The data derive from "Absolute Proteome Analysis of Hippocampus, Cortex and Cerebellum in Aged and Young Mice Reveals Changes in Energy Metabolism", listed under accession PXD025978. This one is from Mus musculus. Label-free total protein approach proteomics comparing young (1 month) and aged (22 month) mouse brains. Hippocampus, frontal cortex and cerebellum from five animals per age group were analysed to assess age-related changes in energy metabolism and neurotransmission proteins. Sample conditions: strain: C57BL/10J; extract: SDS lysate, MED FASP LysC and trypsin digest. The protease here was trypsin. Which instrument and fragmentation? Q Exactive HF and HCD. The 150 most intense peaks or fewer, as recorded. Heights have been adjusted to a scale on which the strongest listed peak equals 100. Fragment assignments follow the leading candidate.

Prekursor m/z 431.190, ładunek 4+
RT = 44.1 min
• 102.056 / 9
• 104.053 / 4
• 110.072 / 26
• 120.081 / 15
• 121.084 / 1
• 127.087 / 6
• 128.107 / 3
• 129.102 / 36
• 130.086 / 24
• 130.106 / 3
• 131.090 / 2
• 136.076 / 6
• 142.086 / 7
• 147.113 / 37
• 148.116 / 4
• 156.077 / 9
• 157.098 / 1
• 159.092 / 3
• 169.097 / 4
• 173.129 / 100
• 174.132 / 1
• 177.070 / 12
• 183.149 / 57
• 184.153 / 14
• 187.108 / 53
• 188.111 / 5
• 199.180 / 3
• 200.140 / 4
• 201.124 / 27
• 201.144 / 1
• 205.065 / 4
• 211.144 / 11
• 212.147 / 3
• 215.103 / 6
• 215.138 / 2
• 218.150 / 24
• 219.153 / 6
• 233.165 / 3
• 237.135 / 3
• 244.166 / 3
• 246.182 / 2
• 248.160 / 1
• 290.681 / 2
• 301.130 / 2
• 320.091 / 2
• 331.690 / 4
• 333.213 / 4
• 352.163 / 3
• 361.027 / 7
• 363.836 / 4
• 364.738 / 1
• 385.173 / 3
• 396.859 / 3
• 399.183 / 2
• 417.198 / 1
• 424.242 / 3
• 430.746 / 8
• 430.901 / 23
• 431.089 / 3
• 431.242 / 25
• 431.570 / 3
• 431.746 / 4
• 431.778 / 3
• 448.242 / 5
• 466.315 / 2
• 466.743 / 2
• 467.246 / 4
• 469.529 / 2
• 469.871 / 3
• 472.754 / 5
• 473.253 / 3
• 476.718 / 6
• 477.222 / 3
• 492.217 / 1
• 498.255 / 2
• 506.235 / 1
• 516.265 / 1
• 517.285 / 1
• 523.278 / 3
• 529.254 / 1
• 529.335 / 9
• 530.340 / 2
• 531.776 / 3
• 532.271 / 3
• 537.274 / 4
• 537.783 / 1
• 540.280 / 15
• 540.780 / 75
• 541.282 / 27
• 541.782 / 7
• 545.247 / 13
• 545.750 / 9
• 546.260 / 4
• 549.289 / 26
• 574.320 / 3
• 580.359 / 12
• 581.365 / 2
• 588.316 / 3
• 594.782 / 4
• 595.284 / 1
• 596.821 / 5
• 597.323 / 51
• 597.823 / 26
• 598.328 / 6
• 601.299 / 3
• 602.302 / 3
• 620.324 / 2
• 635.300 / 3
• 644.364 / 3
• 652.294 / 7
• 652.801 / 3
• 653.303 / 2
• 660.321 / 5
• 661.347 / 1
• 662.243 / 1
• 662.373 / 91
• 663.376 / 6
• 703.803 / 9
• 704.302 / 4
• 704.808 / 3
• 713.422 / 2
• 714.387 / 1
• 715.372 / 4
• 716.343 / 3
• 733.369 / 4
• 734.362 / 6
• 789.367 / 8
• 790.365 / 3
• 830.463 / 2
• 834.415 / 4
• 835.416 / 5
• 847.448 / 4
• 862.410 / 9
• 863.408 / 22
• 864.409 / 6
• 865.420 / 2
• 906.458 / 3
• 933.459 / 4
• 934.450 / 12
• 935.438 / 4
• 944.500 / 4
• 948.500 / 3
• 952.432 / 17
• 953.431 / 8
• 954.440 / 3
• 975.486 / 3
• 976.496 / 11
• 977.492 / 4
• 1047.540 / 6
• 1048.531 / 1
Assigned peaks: y1 at 156.08, y5 at 660.32, y6 at 789.37, y7 at 952.43, y7(2+) at 476.72, y8(2+) at 545.25, y8(3+) at 363.84, y9(2+) at 594.78, y9(3+) at 396.86, y10(2+) at 652.29, y11(2+) at 703.80, b2 at 215.10, y4-17 at 529.25, a2 at 187.11, Imm-E at 102.06, Imm-H at 110.07, Imm-Y at 136.08, a2 iso1 at 188.11, y7(2+) iso1 at 477.22, y8(2+) iso1 at 545.75, y9(2+) iso1 at 595.28, y10(2+) iso1 at 652.80, y10(2+) iso2 at 653.30, y11(2+) iso1 at 704.30, y11(2+) iso2 at 704.81, y6 iso1 at 790.37, y7 iso1 at 953.43, y7 iso2 at 954.44
Call: DVTCDVHYENYRAH - 0.98
Backbone bonds with an ion: 9 of 13
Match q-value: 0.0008
Precursor neutral mass: 1720.731 Da
Residues the ladder does not order: D1-V2, N10-A13